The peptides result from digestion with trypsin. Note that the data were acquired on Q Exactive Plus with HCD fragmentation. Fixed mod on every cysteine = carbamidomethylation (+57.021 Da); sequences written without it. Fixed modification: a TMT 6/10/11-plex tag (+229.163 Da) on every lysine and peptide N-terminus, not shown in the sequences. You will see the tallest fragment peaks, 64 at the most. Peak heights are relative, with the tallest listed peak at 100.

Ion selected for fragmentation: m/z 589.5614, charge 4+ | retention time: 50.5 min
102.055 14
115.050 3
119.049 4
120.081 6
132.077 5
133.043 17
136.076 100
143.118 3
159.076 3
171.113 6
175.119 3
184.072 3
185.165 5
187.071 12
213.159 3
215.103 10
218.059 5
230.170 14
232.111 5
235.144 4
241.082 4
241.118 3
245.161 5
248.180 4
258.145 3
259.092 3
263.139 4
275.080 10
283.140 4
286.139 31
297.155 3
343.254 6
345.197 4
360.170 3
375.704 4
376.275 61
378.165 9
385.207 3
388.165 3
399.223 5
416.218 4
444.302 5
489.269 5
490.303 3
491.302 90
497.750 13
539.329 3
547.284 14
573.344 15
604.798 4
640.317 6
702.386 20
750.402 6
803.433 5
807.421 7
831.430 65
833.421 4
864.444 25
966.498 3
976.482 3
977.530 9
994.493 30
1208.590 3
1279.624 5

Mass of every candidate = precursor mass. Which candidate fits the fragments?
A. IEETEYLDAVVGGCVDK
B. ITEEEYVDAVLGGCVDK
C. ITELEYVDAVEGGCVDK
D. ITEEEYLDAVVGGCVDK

Choice B, ITEEEYVDAVLGGCVDK. The number of matched b and y ions is 10 for A, 16 for B, 9 for C and 12 for D.

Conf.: very high
Peak assignments: 376.275 [y1], 491.302 [y2], 750.402 [y4], 375.704 [y4^2+], 807.421 [y5], 864.444 [y6], 977.530 [y7], 489.269 [y7^2+], 343.254 [b1], 444.302 [b2], 573.344 [b3], 702.386 [b4], 831.430 [b5], 994.493 [b6], 1208.590 [b8], 1279.624 [b9], 976.482 [b6-H2O], 803.433 [a5], 966.498 [a6], 115.050 [int. GG], 143.118 [int. AV-CO], 159.076 [int. DA-CO], 171.113 [int. AV], 185.165 [int. VL-CO], 187.071 [int. DA], 213.159 [int. VL], 215.103 [int. VD], 218.059 [int. GC], 235.144 [int. YV-CO], 241.082 [int. EE-H2O], 259.092 [int. EE], 263.139 [int. YV], 275.080 [int. GGC], 286.139 [int. VDA], 378.165 [int. YVD], 385.207 [int. VDAV], 388.165 [int. LGGC], 399.223 [int. DAVL], 102.055 [imm E], 133.043 [imm C(cam)], 136.076 [imm Y], 230.170 [tag ion]